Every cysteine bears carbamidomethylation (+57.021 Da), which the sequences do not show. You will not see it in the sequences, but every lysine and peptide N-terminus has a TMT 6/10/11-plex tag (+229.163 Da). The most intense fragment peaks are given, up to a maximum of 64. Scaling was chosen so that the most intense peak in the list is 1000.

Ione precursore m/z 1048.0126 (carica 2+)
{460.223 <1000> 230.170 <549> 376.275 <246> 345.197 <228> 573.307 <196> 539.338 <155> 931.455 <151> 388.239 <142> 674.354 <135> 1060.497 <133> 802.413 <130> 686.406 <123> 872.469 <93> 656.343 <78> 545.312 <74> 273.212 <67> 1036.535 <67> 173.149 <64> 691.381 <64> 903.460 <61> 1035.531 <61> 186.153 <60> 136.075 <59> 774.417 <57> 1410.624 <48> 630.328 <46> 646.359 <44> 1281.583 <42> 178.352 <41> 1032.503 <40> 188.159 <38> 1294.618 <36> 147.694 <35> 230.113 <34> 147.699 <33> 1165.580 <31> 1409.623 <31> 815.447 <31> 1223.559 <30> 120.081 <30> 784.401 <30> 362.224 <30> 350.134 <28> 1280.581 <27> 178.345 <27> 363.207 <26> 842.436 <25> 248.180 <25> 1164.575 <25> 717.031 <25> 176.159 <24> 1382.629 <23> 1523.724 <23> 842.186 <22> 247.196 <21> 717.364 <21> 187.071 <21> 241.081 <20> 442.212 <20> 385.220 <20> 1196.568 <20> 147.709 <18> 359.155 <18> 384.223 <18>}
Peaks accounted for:
376.275	y1 +K
539.338	y2 +Y
686.406	y3 +F
815.447	y4 +E
872.469	y5 +G
1035.531	y6 +Y
1164.575	y7 +E
345.197	b1 +D
460.223	b2 +D
573.307	b3 +I
674.354	b4 +T
802.413	b5 +Q
931.455	b6 +E
1060.497	b7 +E
1223.559	b8 +Y
1280.581	b9 +G
1409.623	b10 +E
442.212	b2-H2O
656.343	b4-H2O
784.401	b5-H2O
545.312	a3
646.359	a4
774.417	a5
903.460	a6
1032.503	a7
187.071	internal GE
230.113	internal TQ
350.134	internal EYG
359.155	internal TQE
120.081	immonium F
136.075	immonium Y
230.170	intact tag
1036.535	y6 M+1
1165.580	y7 M+1
1281.583	b9 M+1
1410.624	b10 M+1
Rank 1: DDITQEEYGEFYK
Certainty: 99%
Elemental formula: C89[13C]8H141N17[15N]2O32 | Theoretical neutral mass: 2094.0199 Da | Intensity explained: 80% | Backbone bonds with an ion: 12 of 12 | Residues whose order the peaks leave open: none

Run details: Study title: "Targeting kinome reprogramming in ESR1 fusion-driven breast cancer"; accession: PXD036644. The study covers Homo sapiens and Mus musculus. The study profiles proteome, phosphoproteome and enriched kinome of estrogen receptor-positive breast cancer patient-derived xenograft tumors, including ESR1 fusion-driven models, to find kinase reprogramming that could be targeted. Tumors were compared in multiplexed TMT experiments with deep fractionation and by targeted kinobead assays. Recorded for this sample: material: patient-derived xenograft tumor; clinical group: ER-positive breast cancer; fraction: 05. Proteins were proteolysed with trypsin. The peptide ions were fragmented by HCD; the mass spectrometer was LTQ Orbitrap.